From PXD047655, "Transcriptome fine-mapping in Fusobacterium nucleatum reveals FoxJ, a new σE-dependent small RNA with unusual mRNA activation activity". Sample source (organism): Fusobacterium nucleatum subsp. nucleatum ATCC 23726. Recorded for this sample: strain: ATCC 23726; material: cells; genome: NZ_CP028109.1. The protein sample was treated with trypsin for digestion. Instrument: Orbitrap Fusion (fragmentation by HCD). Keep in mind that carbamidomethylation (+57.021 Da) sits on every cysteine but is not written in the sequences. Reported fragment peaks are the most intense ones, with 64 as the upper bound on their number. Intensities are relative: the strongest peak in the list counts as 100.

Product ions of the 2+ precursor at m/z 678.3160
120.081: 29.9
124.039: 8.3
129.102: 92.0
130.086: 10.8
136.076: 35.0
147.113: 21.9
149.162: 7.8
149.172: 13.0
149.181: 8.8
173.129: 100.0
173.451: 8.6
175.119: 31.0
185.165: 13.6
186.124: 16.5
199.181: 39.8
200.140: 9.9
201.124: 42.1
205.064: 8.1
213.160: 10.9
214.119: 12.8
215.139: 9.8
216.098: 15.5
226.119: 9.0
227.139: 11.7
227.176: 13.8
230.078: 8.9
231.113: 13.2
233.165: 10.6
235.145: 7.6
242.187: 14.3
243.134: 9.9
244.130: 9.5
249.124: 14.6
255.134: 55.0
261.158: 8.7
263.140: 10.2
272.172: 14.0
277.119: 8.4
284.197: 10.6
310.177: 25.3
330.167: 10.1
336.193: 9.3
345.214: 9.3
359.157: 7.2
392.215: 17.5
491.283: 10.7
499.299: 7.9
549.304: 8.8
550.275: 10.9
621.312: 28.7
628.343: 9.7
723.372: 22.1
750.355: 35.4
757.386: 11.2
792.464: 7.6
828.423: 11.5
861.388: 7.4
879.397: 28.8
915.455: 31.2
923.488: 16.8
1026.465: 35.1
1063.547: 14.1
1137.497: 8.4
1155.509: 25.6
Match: SIEFEEANNFR
Match confidence: 99%
PTMs: none | Calculated monoisotopic mass: 1354.6153 Da | Precursor mass error: +1.6 ppm | Explained intensity: 33% | Bonds covered: 7 of 10 | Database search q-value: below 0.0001 | Source protein: Tetratricopeptide repeat protein (HMPREF0397_0106, D5RA71) | Protein positions: 60-70 | Precursor neutral mass: 1354.617 Da | Stretches of unproven order: S1-I2, N8-F10
Ion assignments: 120.081 imm(F), 173.129 a2, 175.119 y1, 201.124 b2, 330.167 b3, 550.275 y4, 621.312 y5, 750.355 y6, 861.388 y7-H2O, 879.397 y7, 1026.465 y8, 1137.497 y9-H2O, 1155.509 y9
Apparently also in the isolation window: LLGM[+15.9949]SITMVSSAK, 2+, precursor 677.36. Ions: 147.113 y1, 227.176 b2, 284.197 b3, 392.215 y4, 491.283 y5, 723.372 y7, 923.488 y9